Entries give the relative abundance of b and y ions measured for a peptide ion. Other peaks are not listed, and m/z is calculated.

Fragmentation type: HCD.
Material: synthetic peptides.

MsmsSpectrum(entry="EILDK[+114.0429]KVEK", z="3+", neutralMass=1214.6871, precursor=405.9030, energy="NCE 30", msms=[(147.113, 46, "y1"), (243.134, 8, "b2"), (252.163, 4, "y4^2"), (276.155, 19, "y2"), (373.232, 53, "y5^2"), (375.224, 27, "y3"), (430.745, 65, "y6^2"), (471.245, 6, "b4"), (487.287, 100, "y7^2"), (503.319, 27, "y4"), (543.830, 4, "y8^2"), (745.457, 12, "y5"), (860.484, 21, "y6"), (973.568, 2, "y7")])

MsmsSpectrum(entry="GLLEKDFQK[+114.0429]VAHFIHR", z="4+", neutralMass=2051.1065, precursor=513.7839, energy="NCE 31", msms=[(171.113, 14, "b2"), (175.119, 8, "y1"), (284.197, 2, "b3"), (286.669, 1, "y4^2"), (312.178, 4, "y2"), (355.198, 7, "y5^2"), (390.717, 4, "y6^2"), (413.239, 1, "b4"), (425.262, 5, "y3"), (440.251, 5, "y7^2"), (466.258, 2, "y10^3"), (547.299, 31, "y12^3"), (561.320, 15, "y8^2"), (572.330, 11, "y4"), (587.317, 1, "b9^2"), (590.313, 32, "y13^3"), (625.349, 4, "y9^2"), (628.008, 100, "y14^3"), (656.361, 4, "b6"), (698.883, 9, "y10^2"), (709.389, 8, "y5"), (756.397, 22, "y11^2"), (780.426, 7, "y6"), (803.430, 1, "b7"), (820.444, 18, "y12^2"), (879.495, 2, "y7"), (884.966, 4, "y13^2")])

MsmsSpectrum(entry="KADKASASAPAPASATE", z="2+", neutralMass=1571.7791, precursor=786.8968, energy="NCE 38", msms=[(148.060, 35, "y1"), (200.139, 5, "b2"), (249.108, 100, "y2"), (315.166, 19, "b3"), (320.145, 5, "y3"), (407.177, 6, "y4"), (415.722, 7, "b9^2"), (443.261, 18, "b4"), (464.248, 19, "b10^2"), (478.214, 2, "y5"), (499.767, 25, "b11^2"), (514.298, 15, "b5"), (548.293, 14, "b12^2"), (575.267, 63, "y6"), (583.812, 5, "b13^2"), (601.330, 11, "b6"), (627.328, 6, "b14^2"), (646.304, 4, "y7"), (672.367, 17, "b7"), (743.357, 10, "y8"), (759.400, 14, "b8"), (814.394, 2, "y9"), (830.437, 55, "b9"), (927.489, 10, "b10"), (998.527, 70, "b11"), (1095.579, 1, "b12"), (1166.616, 7, "b13"), (1253.648, 3, "b14"), (1324.686, 3, "b15")])

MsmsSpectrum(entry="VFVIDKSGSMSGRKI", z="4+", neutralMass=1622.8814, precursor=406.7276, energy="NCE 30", msms=[(132.102, 13, "y1"), (247.144, 35, "b2"), (260.197, 12, "y2"), (280.679, 4, "y5^2"), (346.213, 3, "b3"), (418.226, 7, "y8^2"), (426.899, 10, "y12^3"), (459.922, 7, "y13^3"), (461.742, 16, "y9^2"), (473.319, 13, "y4"), (508.945, 3, "y14^3"), (525.790, 45, "y10^2"), (560.352, 41, "y5"), (583.303, 100, "y11^2"), (639.845, 94, "y12^2"), (689.380, 15, "y13^2"), (691.392, 12, "y6"), (778.424, 9, "y7"), (835.445, 25, "y8"), (922.477, 42, "y9")])

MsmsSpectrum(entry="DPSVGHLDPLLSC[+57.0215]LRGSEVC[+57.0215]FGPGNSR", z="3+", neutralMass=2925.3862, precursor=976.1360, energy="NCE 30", msms=[(175.119, 5, "y1"), (213.087, 5, "b2"), (262.151, 6, "y2"), (300.119, 9, "b3"), (399.187, 2, "b4"), (456.209, 6, "b5"), (530.268, 2, "y5"), (587.290, 3, "y6"), (593.268, 11, "b6"), (706.352, 20, "b7"), (734.358, 2, "y7"), (821.379, 12, "b8"), (891.904, 6, "y16^2"), (894.389, 3, "y8"), (948.446, 6, "y17^2"), (967.475, 5, "b18^2"), (993.457, 5, "y9"), (1031.516, 3, "b10"), (1053.515, 100, "y19^2"), (1111.028, 35, "y20^2"), (1144.600, 1, "b11"), (1167.570, 25, "y21^2"), (1236.100, 12, "y22^2"), (1264.610, 33, "y23^2"), (1266.553, 2, "y12"), (1314.145, 3, "y24^2"), (1357.661, 3, "y25^2")])

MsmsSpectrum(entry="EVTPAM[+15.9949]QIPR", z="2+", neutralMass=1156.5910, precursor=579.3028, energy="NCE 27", msms=[(175.119, 1, "y1"), (229.118, 16, "b2"), (272.172, 18, "y2"), (330.166, 8, "b3"), (366.197, 1, "y6^2"), (385.256, 3, "y3"), (414.723, 100, "y7^2"), (465.247, 57, "y8^2"), (513.314, 5, "y4"), (660.350, 8, "y5"), (731.387, 7, "y6"), (828.440, 68, "y7"), (886.434, 1, "b8"), (929.487, 20, "y8")])

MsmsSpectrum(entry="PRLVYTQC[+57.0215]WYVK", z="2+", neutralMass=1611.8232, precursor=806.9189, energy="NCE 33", msms=[(147.113, 95, "y1"), (246.181, 89, "y2"), (254.161, 38, "b2"), (367.245, 5, "b3"), (409.245, 52, "y3"), (429.745, 17, "b7^2"), (466.314, 31, "b4"), (509.761, 49, "b8^2"), (595.324, 21, "y4"), (602.800, 48, "b9^2"), (629.377, 30, "b5"), (684.332, 24, "b10^2"), (730.425, 23, "b6"), (733.866, 8, "b11^2"), (755.354, 14, "y5"), (758.392, 6, "y11^2"), (858.483, 61, "b7"), (883.413, 4, "y6"), (984.461, 16, "y7"), (1018.514, 91, "b8"), (1147.524, 13, "y8"), (1204.593, 100, "b9"), (1246.593, 5, "y9"), (1359.677, 17, "y10"), (1367.656, 93, "b10"), (1466.725, 42, "b11")])

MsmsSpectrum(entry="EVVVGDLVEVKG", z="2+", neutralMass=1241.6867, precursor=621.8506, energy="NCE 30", msms=[(204.134, 22, "y2"), (229.118, 77, "b2"), (303.203, 14, "y3"), (328.187, 39, "b3"), (427.255, 4, "b4"), (432.245, 17, "y4"), (458.261, 4, "y9^2"), (484.277, 8, "b5"), (507.795, 2, "y10^2"), (531.314, 11, "y5"), (557.329, 1, "y11^2"), (599.304, 3, "b6"), (644.398, 13, "y6"), (712.388, 17, "b7"), (759.425, 13, "y7"), (811.456, 6, "b8"), (816.446, 100, "y8"), (915.515, 64, "y9"), (1014.583, 41, "y10")])

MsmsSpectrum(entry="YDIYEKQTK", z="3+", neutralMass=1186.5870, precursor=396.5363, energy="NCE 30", msms=[(147.113, 11, "y1"), (248.160, 10, "y2"), (279.098, 11, "b2"), (317.182, 2, "y5^2"), (376.219, 15, "y3"), (392.182, 8, "b3"), (398.714, 66, "y6^2"), (455.256, 20, "y7^2"), (504.314, 34, "y4"), (512.769, 38, "y8^2"), (633.357, 44, "y5"), (796.420, 100, "y6")])

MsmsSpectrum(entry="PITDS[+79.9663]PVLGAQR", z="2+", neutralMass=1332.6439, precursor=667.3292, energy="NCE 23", msms=[(175.119, 19, "y1"), (211.144, 49, "b2"), (312.192, 25, "b3"), (427.219, 44, "b4"), (431.236, 44, "y4"), (544.320, 16, "y5"), (562.261, 34, "y10^2"), (740.441, 81, "y7"), (790.338, 11, "b7"), (903.422, 14, "b8"), (907.440, 40, "y8"), (1022.467, 17, "y9"), (1123.514, 100, "y10")])

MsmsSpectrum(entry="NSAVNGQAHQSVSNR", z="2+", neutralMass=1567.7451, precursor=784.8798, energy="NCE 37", msms=[(175.119, 14, "y1"), (202.082, 100, "b2"), (273.119, 99, "b3"), (372.188, 10, "b4"), (376.194, 38, "y3"), (414.210, 11, "y7^2"), (449.728, 8, "y8^2"), (542.268, 9, "y10^2"), (543.252, 8, "b6"), (562.294, 61, "y5"), (599.290, 25, "y11^2"), (690.353, 54, "y6"), (827.412, 66, "y7"), (898.449, 83, "y8"), (1026.508, 26, "y9"), (1083.529, 75, "y10"), (1197.572, 95, "y11"), (1296.640, 32, "y12")])

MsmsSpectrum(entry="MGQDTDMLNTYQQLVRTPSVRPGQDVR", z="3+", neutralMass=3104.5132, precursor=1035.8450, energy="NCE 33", msms=[(175.119, 14, "y1"), (189.069, 2, "b2"), (274.187, 100, "y2"), (317.128, 4, "b3"), (432.155, 3, "b4"), (555.804, 2, "y10^2"), (606.328, 2, "y11^2"), (648.229, 4, "b6"), (671.347, 5, "y6"), (779.270, 1, "b7"), (1000.045, 1, "y17^2"), (1050.569, 2, "y18^2"), (1107.591, 3, "y19^2"), (1164.133, 2, "y20^2"), (1229.653, 2, "y21^2"), (1287.166, 2, "y22^2"), (1337.690, 1, "y23^2"), (1395.204, 4, "y24^2"), (1416.674, 21, "b25^2")])

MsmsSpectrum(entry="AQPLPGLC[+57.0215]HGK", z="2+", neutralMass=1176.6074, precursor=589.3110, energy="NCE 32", msms=[(147.113, 3, "y1"), (200.103, 32, "b2"), (297.156, 6, "b3"), (341.193, 5, "y3"), (384.695, 36, "y7^2"), (410.240, 2, "b4"), (441.237, 3, "y8^2"), (489.763, 8, "y9^2"), (501.224, 5, "y4"), (671.329, 4, "y6"), (768.382, 100, "y7"), (881.466, 4, "y8"), (978.519, 57, "y9")])

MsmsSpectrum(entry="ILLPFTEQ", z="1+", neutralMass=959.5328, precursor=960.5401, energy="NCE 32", msms=[(147.076, 24, "y1"), (227.175, 29, "b2"), (276.119, 7, "y2"), (340.259, 3, "b3"), (377.167, 16, "y3"), (437.312, 2, "b4"), (524.235, 6, "y4"), (621.288, 100, "y5"), (734.372, 18, "y6")])